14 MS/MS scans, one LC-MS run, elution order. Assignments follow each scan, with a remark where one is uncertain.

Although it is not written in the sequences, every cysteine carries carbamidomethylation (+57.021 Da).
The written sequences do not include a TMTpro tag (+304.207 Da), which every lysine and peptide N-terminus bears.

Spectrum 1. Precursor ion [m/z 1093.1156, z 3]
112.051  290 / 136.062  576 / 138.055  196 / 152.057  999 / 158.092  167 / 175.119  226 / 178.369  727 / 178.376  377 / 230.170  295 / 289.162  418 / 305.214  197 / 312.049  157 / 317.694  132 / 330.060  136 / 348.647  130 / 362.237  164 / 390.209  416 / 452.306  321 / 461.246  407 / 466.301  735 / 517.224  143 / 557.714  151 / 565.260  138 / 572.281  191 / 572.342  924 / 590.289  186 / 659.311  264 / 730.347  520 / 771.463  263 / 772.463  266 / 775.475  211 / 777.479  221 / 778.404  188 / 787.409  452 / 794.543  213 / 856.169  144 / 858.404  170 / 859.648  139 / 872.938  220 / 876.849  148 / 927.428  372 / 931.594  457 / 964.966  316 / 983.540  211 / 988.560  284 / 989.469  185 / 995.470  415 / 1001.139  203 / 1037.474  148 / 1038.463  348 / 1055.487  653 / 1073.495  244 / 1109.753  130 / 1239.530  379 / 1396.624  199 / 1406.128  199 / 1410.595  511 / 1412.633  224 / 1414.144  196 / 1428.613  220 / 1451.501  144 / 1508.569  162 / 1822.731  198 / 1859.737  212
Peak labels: 158.092 y1-NH3 | 175.119 y1 | 289.162 y3 | 305.214 cleaved tag | 362.237 b1 | 390.209 y4 | 461.246 y5 | 466.301 b3 2+ | 572.281 y6-H2O | 572.342 b5 2+ | 590.289 y6 | 659.311 y7-H3PO4 | 730.347 y8-H3PO4 | 778.404 b9-H2O 2+ | 787.409 b9 2+ | 794.543 b2 | 858.404 y9-H3PO4 | 872.938 b11 2+ | 931.594 b3 | 964.966 b13-H3PO4 2+
Rank 1: GKHPDGEEDGNS[Phospho]DQS[Phospho]QAS[Phospho]EATGGR (confidence 95%)
Mods: phosphorylation on S12, phosphorylation on S15 and phosphorylation on S18
Cleavages seen: 11 of 23
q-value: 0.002

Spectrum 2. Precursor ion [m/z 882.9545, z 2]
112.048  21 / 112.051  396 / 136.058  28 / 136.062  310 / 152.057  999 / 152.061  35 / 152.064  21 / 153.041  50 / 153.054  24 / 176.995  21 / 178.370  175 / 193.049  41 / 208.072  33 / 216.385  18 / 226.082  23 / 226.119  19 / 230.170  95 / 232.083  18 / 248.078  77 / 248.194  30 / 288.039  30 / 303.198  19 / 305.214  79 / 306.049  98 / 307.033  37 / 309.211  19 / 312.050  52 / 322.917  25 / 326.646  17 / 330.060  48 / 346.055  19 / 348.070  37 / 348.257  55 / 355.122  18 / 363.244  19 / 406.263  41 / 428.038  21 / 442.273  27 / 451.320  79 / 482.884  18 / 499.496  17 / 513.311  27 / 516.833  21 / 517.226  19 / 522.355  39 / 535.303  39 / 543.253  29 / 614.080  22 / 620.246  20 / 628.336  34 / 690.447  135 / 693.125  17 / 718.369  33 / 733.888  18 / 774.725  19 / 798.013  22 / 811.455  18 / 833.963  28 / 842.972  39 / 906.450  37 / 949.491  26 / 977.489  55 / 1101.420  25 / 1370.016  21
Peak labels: 305.214 cleaved tag | 406.263 b1 | 451.320 y1 | 522.355 y2 | 535.303 b2 | 690.447 y4 | 718.369 b4-H3PO4 | 833.963 precursor-H3PO4 2+ | 906.450 b6-H3PO4 | 977.489 b7-H3PO4
Rank 1: TENS[Phospho]TSAPAAK (confidence 50%) or TENSTS[Phospho]APAAK (confidence 25%) or TENST[Phospho]SAPAAK (confidence 10%)

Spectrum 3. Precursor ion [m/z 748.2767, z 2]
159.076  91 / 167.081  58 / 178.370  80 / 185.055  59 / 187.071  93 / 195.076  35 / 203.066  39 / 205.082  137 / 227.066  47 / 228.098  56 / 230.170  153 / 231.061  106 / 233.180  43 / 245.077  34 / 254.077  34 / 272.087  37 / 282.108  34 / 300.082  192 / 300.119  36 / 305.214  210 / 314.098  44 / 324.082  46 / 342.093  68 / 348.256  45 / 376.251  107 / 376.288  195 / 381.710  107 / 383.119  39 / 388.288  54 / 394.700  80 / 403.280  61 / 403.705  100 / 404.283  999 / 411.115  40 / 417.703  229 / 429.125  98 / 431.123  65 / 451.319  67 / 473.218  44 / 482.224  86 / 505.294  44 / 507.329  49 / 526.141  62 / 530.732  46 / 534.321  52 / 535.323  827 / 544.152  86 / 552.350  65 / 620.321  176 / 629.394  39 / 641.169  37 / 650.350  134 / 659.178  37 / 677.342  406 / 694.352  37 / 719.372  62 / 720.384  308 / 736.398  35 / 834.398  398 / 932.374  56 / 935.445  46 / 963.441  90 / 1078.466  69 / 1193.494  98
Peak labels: 187.071 y2-H2O | 203.066 int. DD-CO | 205.082 y2 | 227.066 int. DE-H2O | 231.061 int. DD | 245.077 int. DE | 305.214 cleaved tag | 376.288 a1 | 404.283 b1 | 507.329 a2 | 535.323 b2 | 650.350 b3 | 719.372 b4-H3PO4 | 834.398 b5-H3PO4 | 932.374 b5 | 963.441 b6-H3PO4 | 1078.466 b7-H3PO4 | 1193.494 b8-H3PO4
Rank 1: VMDS[Phospho]DEDDAD (confidence 99%)
Mods: phosphorylation on S4
Cleavages seen: 5 of 9
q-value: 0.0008

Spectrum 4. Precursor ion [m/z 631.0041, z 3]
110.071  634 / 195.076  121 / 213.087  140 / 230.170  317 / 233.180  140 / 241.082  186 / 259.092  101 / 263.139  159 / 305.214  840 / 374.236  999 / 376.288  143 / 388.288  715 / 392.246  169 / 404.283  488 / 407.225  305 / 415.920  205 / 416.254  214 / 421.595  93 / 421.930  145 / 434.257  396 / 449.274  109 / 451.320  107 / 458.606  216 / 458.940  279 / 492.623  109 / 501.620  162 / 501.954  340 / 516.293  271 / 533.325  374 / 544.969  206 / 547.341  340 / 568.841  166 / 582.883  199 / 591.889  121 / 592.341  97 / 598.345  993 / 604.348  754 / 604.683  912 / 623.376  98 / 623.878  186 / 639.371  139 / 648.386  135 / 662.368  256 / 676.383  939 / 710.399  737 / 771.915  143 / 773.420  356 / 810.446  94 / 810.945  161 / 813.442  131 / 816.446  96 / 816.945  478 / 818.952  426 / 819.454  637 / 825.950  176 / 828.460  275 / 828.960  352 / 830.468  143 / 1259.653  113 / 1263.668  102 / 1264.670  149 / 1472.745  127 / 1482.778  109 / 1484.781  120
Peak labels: 263.139 y2 | 305.214 cleaved tag | 516.293 y4 | 568.841 y7 2+ | 598.345 precursor-H3PO4 3+ | 639.371 b7-H3PO4 2+ | 710.399 y10 2+
Rank 1: S[Phospho]PGETSKPRPF (confidence 70%)

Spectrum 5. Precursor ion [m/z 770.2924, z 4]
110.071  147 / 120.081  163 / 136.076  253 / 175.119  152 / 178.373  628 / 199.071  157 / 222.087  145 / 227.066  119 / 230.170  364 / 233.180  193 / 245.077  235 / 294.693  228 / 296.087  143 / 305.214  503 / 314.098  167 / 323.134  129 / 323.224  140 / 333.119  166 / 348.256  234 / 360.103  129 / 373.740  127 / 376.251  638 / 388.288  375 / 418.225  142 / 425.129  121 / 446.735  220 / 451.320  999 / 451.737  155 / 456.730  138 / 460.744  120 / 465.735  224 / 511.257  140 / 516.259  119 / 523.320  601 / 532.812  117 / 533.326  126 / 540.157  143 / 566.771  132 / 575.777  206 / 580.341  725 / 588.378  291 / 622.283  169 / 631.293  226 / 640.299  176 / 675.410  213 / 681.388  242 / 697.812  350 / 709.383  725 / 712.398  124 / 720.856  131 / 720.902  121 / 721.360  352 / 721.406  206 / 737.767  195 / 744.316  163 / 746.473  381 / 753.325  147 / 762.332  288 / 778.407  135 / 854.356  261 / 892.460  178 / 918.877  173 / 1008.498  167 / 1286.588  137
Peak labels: 110.071 imm H | 120.081 imm F | 227.066 int. DE-H2O | 245.077 int. DE | 294.693 y2 2+ | 305.214 cleaved tag | 348.256 a1 | 360.103 int. DED | 376.251 b1 | 418.225 y4 2+ | 446.735 y5 2+ | 451.320 y1 | 511.257 y6 2+ | 523.320 b2 | 566.771 y7-H2O 2+ | 575.777 y7 2+ | 580.341 b3 | 588.378 y2 | 631.293 y8-H2O 2+ | 640.299 y8 2+ | 675.410 y3 | 681.388 a4 | 697.812 y9 2+ | 709.383 b4 | 753.325 y10-H2O 2+ | 762.332 y10 2+ | 778.407 b5-H3PO4 | 854.356 y12-H3PO4 2+ | 892.460 y5 | 918.877 y13-H3PO4 2+
Rank 1: AFGES[Phospho]S[Phospho]TES[Phospho]DEDEEEGCSHK (confidence 55%) or AFGES[Phospho]ST[Phospho]ES[Phospho]DEDEEEGCSHK (confidence 25%) or AFGESS[Phospho]T[Phospho]ES[Phospho]DEDEEEGCSHK (confidence 15%)

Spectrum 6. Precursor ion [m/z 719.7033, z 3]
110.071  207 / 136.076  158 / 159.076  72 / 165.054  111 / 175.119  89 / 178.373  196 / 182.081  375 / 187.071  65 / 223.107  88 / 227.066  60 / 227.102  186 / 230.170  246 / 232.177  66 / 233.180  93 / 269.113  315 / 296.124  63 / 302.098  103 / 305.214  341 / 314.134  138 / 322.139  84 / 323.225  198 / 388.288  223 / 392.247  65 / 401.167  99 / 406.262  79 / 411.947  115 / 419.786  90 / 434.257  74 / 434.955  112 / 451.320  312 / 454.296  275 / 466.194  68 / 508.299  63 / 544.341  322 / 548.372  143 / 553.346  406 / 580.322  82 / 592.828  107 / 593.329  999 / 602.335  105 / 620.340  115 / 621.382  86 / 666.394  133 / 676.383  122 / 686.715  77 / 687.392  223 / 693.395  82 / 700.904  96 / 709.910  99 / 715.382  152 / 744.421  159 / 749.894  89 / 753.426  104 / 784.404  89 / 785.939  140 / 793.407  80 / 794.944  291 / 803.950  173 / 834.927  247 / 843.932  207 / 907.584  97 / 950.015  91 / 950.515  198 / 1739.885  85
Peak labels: 136.076 imm Y | 182.081 y1 | 269.113 y2 | 296.124 int. PES-H2O | 305.214 cleaved tag | 314.134 int. PES | 322.139 y3-H2O | 401.167 int. PESS | 406.262 b1 | 419.786 b2 2+ | 454.296 b3-H3PO4 2+ | 553.346 b5-H3PO4 2+ | 593.329 b5-H2O 2+ | 602.335 b5 2+ | 666.394 b7-H3PO4 2+ | 709.910 b8-H3PO4 2+ | 715.382 b7 2+ | 749.894 b8-H2O 2+ | 753.426 b9-H3PO4 2+ | 793.407 b9-H2O 2+ | 803.950 b10-H3PO4 2+ | 843.932 b10-H2O 2+ | 907.584 b3-H3PO4
Rank 1: TKS[Phospho]PTPESSTIASY (confidence 95%)
Mods: phosphorylation on S3
Cleavages seen: 6 of 13
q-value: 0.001

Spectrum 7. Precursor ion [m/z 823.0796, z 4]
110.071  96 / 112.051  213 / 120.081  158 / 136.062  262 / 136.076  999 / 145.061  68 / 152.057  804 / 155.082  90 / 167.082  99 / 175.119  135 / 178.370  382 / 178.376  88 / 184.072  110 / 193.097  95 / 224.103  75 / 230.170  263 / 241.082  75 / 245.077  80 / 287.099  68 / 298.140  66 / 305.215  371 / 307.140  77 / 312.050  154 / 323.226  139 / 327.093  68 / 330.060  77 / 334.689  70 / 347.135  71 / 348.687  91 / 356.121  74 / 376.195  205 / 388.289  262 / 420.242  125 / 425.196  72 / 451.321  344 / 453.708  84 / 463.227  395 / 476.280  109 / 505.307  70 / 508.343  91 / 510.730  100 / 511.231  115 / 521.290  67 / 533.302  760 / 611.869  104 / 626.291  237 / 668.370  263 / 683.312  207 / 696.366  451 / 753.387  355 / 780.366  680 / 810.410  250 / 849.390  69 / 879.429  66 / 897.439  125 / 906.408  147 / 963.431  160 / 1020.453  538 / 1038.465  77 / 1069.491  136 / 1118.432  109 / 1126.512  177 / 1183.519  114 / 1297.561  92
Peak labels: 120.081 imm F | 136.076 imm Y | 145.061 int. GS | 155.082 int. PG | 175.119 y1 | 287.099 int. GND | 305.215 cleaved tag | 376.195 y4 | 425.196 y9-H3PO4 2+ | 453.708 y10-H3PO4 2+ | 463.227 y5 | 476.280 b3 | 505.307 a4 | 510.730 y12-H3PO4 2+ | 511.231 y12-H3PO4 2+ isotope | 533.302 b4 | 626.291 y6 | 668.370 a5 | 683.312 y7 | 696.366 b5 | 753.387 b6 | 780.366 y8 | 810.410 b7 | 849.390 y9-H3PO4 | 879.429 b8-H2O | 897.439 b8 | 906.408 y10-H3PO4 | 963.431 y11-H3PO4 | 1020.453 y12-H3PO4 | 1069.491 b10 | 1118.432 y12 | 1126.512 b11 | 1183.519 y13-H3PO4 | 1297.561 y15-H3PO4
Rank 1: GGGGYGGSGDGYN[Deamidated]GFGNDGGYGGGS[Phospho]PGYSGGSR (confidence 75%) or GGGGYGGSGDGYNGFGN[Deamidated]DGGYGGGS[Phospho]PGYSGGSR (confidence 10%)

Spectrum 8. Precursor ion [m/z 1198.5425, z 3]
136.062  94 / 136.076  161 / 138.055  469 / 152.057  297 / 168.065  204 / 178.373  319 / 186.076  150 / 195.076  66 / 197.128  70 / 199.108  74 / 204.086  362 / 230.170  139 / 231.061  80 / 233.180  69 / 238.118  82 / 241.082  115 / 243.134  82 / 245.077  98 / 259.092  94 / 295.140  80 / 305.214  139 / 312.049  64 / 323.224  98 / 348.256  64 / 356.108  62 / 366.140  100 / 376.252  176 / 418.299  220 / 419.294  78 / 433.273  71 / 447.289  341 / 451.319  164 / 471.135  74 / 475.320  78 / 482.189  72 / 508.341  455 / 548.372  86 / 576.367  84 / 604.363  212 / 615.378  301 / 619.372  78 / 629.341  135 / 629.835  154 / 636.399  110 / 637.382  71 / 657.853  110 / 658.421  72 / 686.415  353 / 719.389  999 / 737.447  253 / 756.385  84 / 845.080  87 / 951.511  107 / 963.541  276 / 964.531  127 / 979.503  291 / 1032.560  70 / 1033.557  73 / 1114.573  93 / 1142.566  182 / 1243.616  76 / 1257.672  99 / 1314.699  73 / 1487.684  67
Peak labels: 136.076 imm Y | 245.077 int. ED | 305.214 cleaved tag | 418.299 b1 | 451.319 y1 | 475.320 b2 | 508.341 y2 | 576.367 a3 | 604.363 b3 | 619.372 y3-NH3 | 629.341 y10-H3PO4 2+ | 636.399 y3 | 657.853 y11-H3PO4 2+ | 719.389 b4 | 737.447 y4 | 951.511 a6 | 963.541 y6 | 979.503 b6 | 1032.560 y7-H3PO4 | 1033.557 y7-H3PO4 isotope | 1114.573 a7 | 1142.566 b7 | 1243.616 b8 | 1257.672 y10-H3PO4 | 1314.699 y11-H3PO4
Rank 1: LGEDPYYTENGGGQGYSSGPGAS[Phospho]PETQGK isolated at M+2 (confidence 85%)
Mods: phosphorylation on S23
Cleavages seen: 12 of 28

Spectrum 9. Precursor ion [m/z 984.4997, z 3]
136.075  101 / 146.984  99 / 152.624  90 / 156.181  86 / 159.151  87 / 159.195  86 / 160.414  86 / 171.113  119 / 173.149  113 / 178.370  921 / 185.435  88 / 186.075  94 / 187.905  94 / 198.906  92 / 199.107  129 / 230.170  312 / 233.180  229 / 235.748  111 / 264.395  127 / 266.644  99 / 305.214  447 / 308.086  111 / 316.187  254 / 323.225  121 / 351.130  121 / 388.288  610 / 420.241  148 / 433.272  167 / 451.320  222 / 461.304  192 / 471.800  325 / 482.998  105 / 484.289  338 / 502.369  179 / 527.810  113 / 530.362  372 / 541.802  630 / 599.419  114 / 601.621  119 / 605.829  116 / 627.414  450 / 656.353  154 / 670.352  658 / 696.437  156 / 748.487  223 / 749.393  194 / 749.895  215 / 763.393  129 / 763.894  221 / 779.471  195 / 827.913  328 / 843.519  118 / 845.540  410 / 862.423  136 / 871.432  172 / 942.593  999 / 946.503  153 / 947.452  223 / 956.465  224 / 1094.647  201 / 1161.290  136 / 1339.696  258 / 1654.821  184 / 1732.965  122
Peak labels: 305.214 cleaved tag | 316.187 y3 | 420.241 b1 | 471.800 y6 2+ | 484.289 b3 2+ | 541.802 b4 2+ | 605.829 b5 2+ | 627.414 int. PPK | 670.352 b6 2+ | 748.487 y4 | 763.393 b7 2+ | 763.894 b7 2+ isotope | 827.913 b8 2+ | 845.540 y5 | 862.423 b9-H3PO4 2+ | 942.593 y6 | 956.465 b11-H3PO4 2+ | 1339.696 b6 | 1654.821 b8
Rank 1: DKDDQEWES[Phospho]TSPPKPTV (confidence 90%) or DKDDQEWESTS[Phospho]PPKPTV (confidence 5%)
Mods: phosphorylation on S9
Cleavages seen: 11 of 16

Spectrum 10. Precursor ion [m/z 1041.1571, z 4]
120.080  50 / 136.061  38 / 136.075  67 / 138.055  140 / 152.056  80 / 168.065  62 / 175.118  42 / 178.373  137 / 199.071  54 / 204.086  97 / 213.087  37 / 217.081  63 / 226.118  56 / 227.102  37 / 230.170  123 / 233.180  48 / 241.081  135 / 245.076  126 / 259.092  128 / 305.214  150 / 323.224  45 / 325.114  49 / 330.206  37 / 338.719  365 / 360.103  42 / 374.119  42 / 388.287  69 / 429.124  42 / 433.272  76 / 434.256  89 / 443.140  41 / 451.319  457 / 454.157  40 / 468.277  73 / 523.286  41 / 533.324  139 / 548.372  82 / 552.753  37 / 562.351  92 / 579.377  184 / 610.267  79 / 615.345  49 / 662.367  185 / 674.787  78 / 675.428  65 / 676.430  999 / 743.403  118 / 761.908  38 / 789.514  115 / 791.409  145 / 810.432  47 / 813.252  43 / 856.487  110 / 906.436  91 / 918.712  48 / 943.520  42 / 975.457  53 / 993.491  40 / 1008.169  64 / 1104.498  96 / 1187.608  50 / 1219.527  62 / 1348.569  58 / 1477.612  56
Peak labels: 217.081 int. ED-CO | 226.118 int. PQ | 241.081 int. EE-H2O | 245.076 int. ED | 259.092 int. EE | 305.214 cleaved tag | 330.206 y3-NH3 2+ | 338.719 y3 2+ | 360.103 int. DED | 374.119 int. EED | 434.256 b1 | 451.319 y1 | 533.324 b2 | 562.351 y2-NH3 | 579.377 y2 | 662.367 b3 | 676.430 y3 | 789.514 y4 | 791.409 b4 | 906.436 b5 | 975.457 b6-H3PO4 | 1104.498 b7-H3PO4 | 1219.527 b8-H3PO4 | 1348.569 b9-H3PO4 | 1477.612 b10-H3PO4
Rank 1: EVEEDS[Phospho]EDEEMS[Phospho]EDEDDS[Phospho]SGEEEVVIPQK (confidence 35%) or EVEEDS[Phospho]EDEEMS[Phospho]EDEDDSS[Phospho]GEEEVVIPQK (confidence 35%) or EVEEDS[Phospho]EDEEMSEDEDDS[Phospho]S[Phospho]GEEEVVIPQK (confidence 30%)

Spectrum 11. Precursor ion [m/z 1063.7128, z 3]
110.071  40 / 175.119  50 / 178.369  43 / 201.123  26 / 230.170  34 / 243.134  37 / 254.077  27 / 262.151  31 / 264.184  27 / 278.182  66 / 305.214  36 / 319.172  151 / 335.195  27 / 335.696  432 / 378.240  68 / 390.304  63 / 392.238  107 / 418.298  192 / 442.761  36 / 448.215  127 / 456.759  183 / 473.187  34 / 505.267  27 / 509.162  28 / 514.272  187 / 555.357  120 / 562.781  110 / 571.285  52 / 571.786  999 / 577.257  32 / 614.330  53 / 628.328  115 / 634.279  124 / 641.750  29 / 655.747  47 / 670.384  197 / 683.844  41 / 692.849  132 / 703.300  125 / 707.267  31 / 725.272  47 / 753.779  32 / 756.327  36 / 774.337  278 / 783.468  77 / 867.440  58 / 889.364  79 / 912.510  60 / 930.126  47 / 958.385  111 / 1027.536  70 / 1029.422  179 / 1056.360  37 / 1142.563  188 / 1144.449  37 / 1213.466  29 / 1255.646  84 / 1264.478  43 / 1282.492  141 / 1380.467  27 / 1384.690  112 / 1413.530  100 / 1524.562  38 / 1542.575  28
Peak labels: 110.071 imm H | 175.119 y1 | 243.134 int. LE | 262.151 y2 | 278.182 b2 2+ | 305.214 cleaved tag | 319.172 y3 | 335.696 b3 2+ | 390.304 a1 | 392.238 b4 2+ | 418.298 b1 | 448.215 y4 | 456.759 b5 2+ | 473.187 int. DLED | 505.267 b6-H2O 2+ | 514.272 b6 2+ | 555.357 b2 | 562.781 b7-H2O 2+ | 571.786 b7 2+ | 577.257 y5 | 628.328 b8 2+ | 634.279 y6 | 670.384 b3 | 683.844 b9-H2O 2+ | 692.849 b9 2+ | 703.300 y7-H3PO4 | 774.337 y8-H3PO4 | 783.468 b4 | 889.364 y9-H3PO4 | 912.510 b5 | 1027.536 b6 | 1056.360 y10-H3PO4 | 1142.563 b7 | 1255.646 b8 | 1384.690 b9
Rank 1: IHDLEDDLEMS[Phospho]S[Phospho]DAS[Phospho]DAS[Phospho]GEEGSR (confidence 90%)
Mods: phosphorylation on S11, phosphorylation on S12, phosphorylation on S15 and phosphorylation on S18
Cleavages seen: 15 of 23
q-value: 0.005

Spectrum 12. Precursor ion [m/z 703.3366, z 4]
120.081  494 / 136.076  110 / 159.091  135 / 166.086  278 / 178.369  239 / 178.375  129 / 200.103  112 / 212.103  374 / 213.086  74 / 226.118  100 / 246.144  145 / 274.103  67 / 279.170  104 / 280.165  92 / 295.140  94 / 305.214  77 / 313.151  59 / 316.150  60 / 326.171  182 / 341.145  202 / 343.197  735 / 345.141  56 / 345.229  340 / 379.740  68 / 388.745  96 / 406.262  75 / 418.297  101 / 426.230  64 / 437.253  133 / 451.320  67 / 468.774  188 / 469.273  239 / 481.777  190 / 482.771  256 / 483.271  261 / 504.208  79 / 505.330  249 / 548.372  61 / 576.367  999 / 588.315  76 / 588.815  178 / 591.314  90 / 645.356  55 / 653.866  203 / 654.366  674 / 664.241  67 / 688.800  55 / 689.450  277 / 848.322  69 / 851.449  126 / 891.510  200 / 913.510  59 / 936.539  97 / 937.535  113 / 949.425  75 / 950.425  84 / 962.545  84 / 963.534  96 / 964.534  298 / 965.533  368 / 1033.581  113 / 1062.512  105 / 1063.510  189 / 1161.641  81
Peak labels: 120.081 imm F | 136.076 imm Y | 166.086 y1 | 212.103 int. PGG | 274.103 int. SDA | 279.170 y2 | 305.214 cleaved tag | 313.151 int. PGGT | 316.150 int. ISD | 341.145 int. PQD | 345.141 int. SDAA | 406.262 b1 | 504.208 int. PQDY | 505.330 b2 | 548.372 a3 | 576.367 b3 | 591.314 y6 | 664.241 int. PQDYC | 689.450 b4 | 891.510 b6 | 962.545 b7 | 1033.581 b8 | 1161.641 b9
Rank 1: TVAISDAAQLPQDYCTT[Phospho]PGGTLF (confidence 60%) or TVAISDAAQLPQDY[Phospho]CTTPGGTLF (confidence 25%) or TVAISDAAQLPQDYCT[Phospho]TPGGTLF (confidence 10%)

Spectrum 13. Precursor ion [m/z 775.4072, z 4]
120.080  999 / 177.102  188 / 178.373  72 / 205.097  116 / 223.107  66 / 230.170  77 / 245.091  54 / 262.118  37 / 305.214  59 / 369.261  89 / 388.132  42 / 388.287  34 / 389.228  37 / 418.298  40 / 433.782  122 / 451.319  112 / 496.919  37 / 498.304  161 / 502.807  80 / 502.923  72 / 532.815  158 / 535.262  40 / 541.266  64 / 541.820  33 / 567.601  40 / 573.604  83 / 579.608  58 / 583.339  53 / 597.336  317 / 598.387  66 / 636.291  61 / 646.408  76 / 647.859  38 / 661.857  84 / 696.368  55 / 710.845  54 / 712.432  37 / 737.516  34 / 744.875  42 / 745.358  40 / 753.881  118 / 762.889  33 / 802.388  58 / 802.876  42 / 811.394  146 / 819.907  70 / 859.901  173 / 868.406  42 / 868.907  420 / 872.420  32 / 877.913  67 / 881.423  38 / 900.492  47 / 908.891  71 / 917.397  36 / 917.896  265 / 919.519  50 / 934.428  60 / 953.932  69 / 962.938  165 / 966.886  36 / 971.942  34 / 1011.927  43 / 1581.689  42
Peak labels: 120.080 imm F | 305.214 cleaved tag | 418.298 b1 | 451.319 y1 | 598.387 y2 | 646.408 b3 | 712.432 y3 | 745.358 y10-NH3 2+ | 900.492 y5 | 919.519 b6-H2O
Rank 1: LLDFGSLSN[Deamidated]LQVT[Phospho]QPTVGMNFK (confidence 35%) or LLDFGSLSNLQ[Deamidated]VT[Phospho]QPTVGMNFK (confidence 10%) or LLDFGSLSNLQVT[Phospho]Q[Deamidated]PTVGMNFK (confidence 10%)

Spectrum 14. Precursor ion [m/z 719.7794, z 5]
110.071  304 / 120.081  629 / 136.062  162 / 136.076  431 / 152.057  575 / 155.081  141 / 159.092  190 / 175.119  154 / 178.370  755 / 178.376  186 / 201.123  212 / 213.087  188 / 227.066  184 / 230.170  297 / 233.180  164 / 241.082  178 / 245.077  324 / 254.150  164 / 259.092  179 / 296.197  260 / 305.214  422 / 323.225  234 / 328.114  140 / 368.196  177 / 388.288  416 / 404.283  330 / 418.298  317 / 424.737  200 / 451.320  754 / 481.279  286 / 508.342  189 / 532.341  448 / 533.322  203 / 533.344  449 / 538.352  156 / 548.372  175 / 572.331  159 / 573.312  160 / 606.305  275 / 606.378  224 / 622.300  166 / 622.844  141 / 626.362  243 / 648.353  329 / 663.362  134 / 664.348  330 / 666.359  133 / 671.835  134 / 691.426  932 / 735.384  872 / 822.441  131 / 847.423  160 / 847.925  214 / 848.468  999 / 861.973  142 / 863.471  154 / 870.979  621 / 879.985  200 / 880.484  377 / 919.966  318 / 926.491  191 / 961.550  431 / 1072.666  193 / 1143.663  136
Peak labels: 175.119 y1 | 305.214 cleaved tag | 622.300 y12-H3PO4 2+ | 626.362 y6 | 664.348 b3 | 671.835 y13-H3PO4 2+ | 735.384 b4 | 848.468 b5 | 863.471 y9-H3PO4 | 919.966 y18-H3PO4 2+ | 961.550 b6 | 1143.663 b8-H2O
Rank 1: TEEAILISLAALQPGLTQVGS[Phospho]RPAS[Phospho]PLSGPR isolated at M+1 (confidence 75%) or TEEAILIS[Phospho]LAALQPGLTQVGSRPAS[Phospho]PLSGPR isolated at M+1 (confidence 15%)

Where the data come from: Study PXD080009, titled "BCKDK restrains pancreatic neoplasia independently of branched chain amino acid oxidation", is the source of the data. Sample source (organism): Mus musculus. Sample conditions: material: pancreas tissue; extract: phosphopeptide enrichment (Fe-NTA). Cleaved with trypsin. Mass spectrometer Orbitrap Fusion Lumos, fragmentation HCD.